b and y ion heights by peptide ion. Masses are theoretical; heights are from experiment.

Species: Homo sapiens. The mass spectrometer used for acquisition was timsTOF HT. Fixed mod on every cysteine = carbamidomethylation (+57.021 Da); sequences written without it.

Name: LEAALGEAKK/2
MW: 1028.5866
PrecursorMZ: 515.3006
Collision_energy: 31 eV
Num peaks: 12
243.134 30 b2
275.208 34 y2
314.171 16 b3
346.245 18 y3
385.208 32 b4
475.287 100 y4
498.292 39 b5
532.309 19 y5
645.393 13 y6
716.430 25 y7
787.467 32 y8
916.510 26 y9

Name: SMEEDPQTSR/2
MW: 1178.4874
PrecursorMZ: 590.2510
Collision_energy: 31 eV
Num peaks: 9
348.122 67 b3
363.199 100 y3
477.165 90 b4
491.257 72 y4
588.310 78 y5
592.192 58 b5
703.337 51 y6
832.380 97 y7
961.422 97 y8

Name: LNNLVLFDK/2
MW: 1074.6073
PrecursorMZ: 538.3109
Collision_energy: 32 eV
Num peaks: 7
342.177 77 b3
409.208 100 y3
522.292 76 y4
621.361 52 y5
734.445 40 y6
848.488 49 y7
929.509 76 b8